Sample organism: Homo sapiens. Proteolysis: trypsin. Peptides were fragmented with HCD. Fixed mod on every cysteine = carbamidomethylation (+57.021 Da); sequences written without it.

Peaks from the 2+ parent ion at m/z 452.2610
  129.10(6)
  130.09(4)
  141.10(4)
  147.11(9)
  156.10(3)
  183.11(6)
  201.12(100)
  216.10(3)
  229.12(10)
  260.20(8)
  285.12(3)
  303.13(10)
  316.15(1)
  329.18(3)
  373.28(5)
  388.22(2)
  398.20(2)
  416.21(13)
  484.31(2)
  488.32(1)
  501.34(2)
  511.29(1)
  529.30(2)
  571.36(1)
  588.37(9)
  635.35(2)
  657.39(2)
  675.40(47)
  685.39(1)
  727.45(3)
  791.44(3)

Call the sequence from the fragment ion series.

Converting the precursor at m/z 452.2610 (2+) to neutral mass gives 902.507 Da.

y-ion ladder, read starting at the C-terminus, from H2O plus a proton (19.018):
y1 147.11: +128.09 = K
y2 260.20: +113.09 = L/I
y3 373.28: +113.08 = L/I
y4 501.34: +128.06 = Q
y5 588.37: +87.03 = S
y6 675.40: +87.03 = S
Difference between MH+ and the last y ion: 228.11 = possibly D + L/I, or E + V

b fragments, read from the N-terminus, starting with one proton (1.007):
b2 229.12: +228.11 = possibly D + L/I, or E + V, or M + P
b3 316.15: +87.03 = S

What the steps support is {228.11}SSQLLK; they leave the rest open. Any L could be I.

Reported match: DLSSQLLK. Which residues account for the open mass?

228.11 Da is DL, whose residues add up to 228.111.
The whole peptide comes to 902.507 Da, against 902.507 measured.

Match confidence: almost certain, 99%
Explained peaks: 147.11 = y1+, 260.20 = y2+, 373.28 = y3+, 501.34 = y4+, 588.37 = y5+, 675.40 = y6+, 229.12 = b2+, 316.15 = b3+, 129.10 = y1-H2O+, 130.09 = y1-NH3+, 484.31 = y4-NH3+, 657.39 = y6-H2O+, 201.12 = a2+, 216.10 = int SQ, 285.12 = int SSQ-H2O, 303.13 = int SSQ, 329.18 = int SQL, 416.21 = int LSSQ